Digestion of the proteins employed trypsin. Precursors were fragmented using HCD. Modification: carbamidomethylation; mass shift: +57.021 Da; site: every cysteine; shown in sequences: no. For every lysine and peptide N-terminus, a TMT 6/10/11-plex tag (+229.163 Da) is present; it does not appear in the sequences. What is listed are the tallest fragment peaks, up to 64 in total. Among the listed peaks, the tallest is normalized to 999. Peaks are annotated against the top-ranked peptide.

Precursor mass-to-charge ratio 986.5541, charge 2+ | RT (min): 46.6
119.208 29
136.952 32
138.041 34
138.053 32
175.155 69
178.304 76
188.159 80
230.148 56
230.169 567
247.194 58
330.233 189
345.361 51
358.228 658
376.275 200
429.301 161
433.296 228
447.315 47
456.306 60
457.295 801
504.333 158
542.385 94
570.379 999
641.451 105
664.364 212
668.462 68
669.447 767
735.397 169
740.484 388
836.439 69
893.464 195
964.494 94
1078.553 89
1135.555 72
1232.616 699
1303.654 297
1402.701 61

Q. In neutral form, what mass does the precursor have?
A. Take the m/z, subtract 1.00728, multiply what remains by 2, and you get 1971.094 Da.

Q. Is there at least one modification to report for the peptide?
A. Nope.

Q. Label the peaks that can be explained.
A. 376.275 y1 +K | 433.296 y2 +G | 504.333 y3 +A | 664.364 y4 +C | 735.397 y5 +A | 836.439 y6 +T | 893.464 y7 +G | 964.494 y8 +A | 1078.553 y9 +N | 1135.555 y10 +G | 1232.616 y11 +P | 1303.654 y12 +A | 358.228 b1 +Q | 457.295 b2 +V | 570.379 b3 +L | 669.447 b4 +V | 740.484 b5 +A | 330.233 a1 | 429.301 a2 | 542.385 a3 | 641.451 a4 | 230.169 whole tag

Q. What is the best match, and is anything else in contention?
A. QVLVAPGNAGTACAGK
Certainty: 99%

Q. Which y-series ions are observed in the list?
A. y1, y2, y3, y4, y5, y6, y7, y8, y9, y10, y11 and y12.

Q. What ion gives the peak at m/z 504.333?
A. m/z 504.333 represents y3, namely the last 3 residues (AGK), charge 1+.

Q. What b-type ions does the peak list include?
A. b1, b2, b3, b4 and b5.

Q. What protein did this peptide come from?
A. Trifunctional purine biosynthetic protein adenosine-3 (Gart, Q64737, Mus musculus), residues 29 to 44.